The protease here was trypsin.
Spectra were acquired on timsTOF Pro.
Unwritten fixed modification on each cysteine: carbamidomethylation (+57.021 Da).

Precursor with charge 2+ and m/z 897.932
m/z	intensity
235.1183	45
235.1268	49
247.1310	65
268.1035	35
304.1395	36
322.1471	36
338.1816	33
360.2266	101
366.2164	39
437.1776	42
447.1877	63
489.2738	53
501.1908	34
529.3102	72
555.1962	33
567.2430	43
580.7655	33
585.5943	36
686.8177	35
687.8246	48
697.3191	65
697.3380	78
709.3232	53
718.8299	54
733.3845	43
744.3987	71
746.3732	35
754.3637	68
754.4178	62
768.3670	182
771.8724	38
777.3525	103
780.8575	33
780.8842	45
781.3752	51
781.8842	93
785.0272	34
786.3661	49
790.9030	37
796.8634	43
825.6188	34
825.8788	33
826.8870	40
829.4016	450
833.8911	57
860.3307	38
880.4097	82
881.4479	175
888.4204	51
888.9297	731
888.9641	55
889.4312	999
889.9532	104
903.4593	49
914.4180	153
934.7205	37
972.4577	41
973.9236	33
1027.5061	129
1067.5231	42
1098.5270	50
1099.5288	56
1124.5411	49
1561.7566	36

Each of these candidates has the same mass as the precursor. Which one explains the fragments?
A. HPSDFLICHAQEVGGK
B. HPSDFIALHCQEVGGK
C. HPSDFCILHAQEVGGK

HPSDFIALHCQEVGGK, option B. Matches (b and y ions) = 9 for A, 14 for B and 7 for C.

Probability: 0.99
Identified fragments:
235.1183 b2
304.1395 b3-H2O
322.1471 b3
360.2266 y4
437.1776 b4
447.1877 internal PSDF
489.2738 y5
555.1962 internal HCQE
580.7655 b10-H2O++
697.3380 b6
709.3232 b12-H2O++
768.3670 b7
771.8724 y14-H2O++
777.3525 y7
780.8842 y14++
829.4016 y15++
881.4479 b8
888.9297 parent-H2O++
889.4312 parent-NH3++
914.4180 y8
1027.5061 y9
1098.5270 y10
1099.5288 y10 M+1